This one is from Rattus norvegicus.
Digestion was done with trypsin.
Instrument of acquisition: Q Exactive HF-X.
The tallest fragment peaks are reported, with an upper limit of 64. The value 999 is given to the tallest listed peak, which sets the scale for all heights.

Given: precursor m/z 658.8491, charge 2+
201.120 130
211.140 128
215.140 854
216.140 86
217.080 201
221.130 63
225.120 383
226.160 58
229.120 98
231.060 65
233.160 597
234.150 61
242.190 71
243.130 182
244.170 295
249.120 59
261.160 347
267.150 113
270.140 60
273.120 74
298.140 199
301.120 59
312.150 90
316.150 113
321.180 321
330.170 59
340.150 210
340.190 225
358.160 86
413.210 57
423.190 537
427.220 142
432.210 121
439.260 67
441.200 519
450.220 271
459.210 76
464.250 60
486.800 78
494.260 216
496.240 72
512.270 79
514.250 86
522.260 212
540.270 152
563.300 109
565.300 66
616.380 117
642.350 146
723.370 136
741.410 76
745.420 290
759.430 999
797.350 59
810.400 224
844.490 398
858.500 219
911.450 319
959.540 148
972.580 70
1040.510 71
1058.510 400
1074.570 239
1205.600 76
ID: ELDTVVPLESSK
Conf.: 99%
Theoretical neutral mass: 1315.6871 Da; Precursor mass error: -2.6 ppm; Intensity explained: 51%; Backbone bonds with an ion: 7 of 11; Source protein: Propionyl-CoA carboxylase beta chain, mitochondrial (Pccb, P07633); Residues: 303-314; Species: Rattus norvegicus; Specificity: one end was not made by the enzyme; Residues whose order the peaks leave open: E1-L2, V6-P7, S10-K12
Peak assignments: 321.180: y3; 450.220: y4; 563.300: y5; 759.430: y7; 858.500: y8; 959.540: y9; 1074.570: y10; 243.130: b2; 358.160: b3; 459.210: b4; 432.210: y4-H2O; 642.350: y6-H2O; 741.410: y7-H2O; 225.120: b2-H2O; 340.150: b3-H2O; 441.200: b4-H2O; 540.270: b5-H2O; 215.140: a2; 330.170: a3; 217.080: int DT; 229.120: int LD; 298.140: int DTV-H2O; 316.150: int DTV; 340.190: int PLE; 427.220: int PLES; 514.250: int PLESS